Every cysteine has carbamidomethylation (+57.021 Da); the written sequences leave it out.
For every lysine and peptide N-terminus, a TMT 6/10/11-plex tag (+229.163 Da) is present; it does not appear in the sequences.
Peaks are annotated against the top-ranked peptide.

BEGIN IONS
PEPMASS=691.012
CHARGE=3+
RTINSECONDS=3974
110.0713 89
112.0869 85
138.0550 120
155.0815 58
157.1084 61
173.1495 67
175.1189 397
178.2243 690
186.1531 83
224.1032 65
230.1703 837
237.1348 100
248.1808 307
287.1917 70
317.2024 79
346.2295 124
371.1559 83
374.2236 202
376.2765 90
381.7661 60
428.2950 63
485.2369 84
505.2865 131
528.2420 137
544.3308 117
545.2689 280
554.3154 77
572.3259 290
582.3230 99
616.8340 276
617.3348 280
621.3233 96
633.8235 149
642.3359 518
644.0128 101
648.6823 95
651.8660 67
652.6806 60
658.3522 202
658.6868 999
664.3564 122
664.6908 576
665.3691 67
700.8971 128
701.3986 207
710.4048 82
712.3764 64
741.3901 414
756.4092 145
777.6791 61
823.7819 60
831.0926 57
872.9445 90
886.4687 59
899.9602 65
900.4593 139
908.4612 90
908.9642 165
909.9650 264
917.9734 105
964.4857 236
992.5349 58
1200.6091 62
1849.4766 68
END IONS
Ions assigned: imm(R-NH3) at 112.0869 | y1-H2O+ at 157.1084 | y1+ at 175.1189 | intact tag at 230.1703 | b1+ at 287.1917 | a2+ at 346.2295 | int(PGSE) at 371.1559 | b2+ at 374.2236 | b8++ at 505.2865 | y5-NH3+ at 528.2420 | a4+ at 544.3308 | y5+ at 545.2689 | b4-H2O+ at 554.3154 | b4+ at 572.3259 | b10++ at 582.3230 | b11-H3PO4++ at 616.8340 | b11-H3PO4++ iso1 at 617.3348 | prec-H3PO4+++ at 658.3522 | y7+ at 741.3901 | b6+ at 756.4092 | y10-H3PO4+ at 964.4857 | b8-NH3+ at 992.5349
Proposed sequence: GSPTPSPRPGS(+79.97)PVPGSER
Match confidence: secure
Modifications: phosphorylation on S11 | Formula: C82[13C]4H141N25[15N]O31P | Intensity explained: 41% | Backbone bonds with an ion: 9 of 17 | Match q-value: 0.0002 | Protein's organism: Mus musculus | Observed mass: 2070.014 Da | Order not fixed by the main ion series: P3-T4, P5-S6, P7-R8, P9-G10, P12-V13, P14-E17

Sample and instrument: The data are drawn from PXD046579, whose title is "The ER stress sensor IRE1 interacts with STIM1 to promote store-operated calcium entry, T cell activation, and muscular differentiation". The analysed material came from Mus musculus. Conditions of this sample: strain: mouse embryonic fibroblasts; material: cells; medium: 25 mM glucose medium; extract: Fe-NTA phosphopeptide enrichment; mixed genotypes: IRE1 knockout and IRE1 knockout with IRE1-HA re-expression. Protease: trypsin. Spectra were recorded on Orbitrap Fusion Lumos using HCD fragmentation.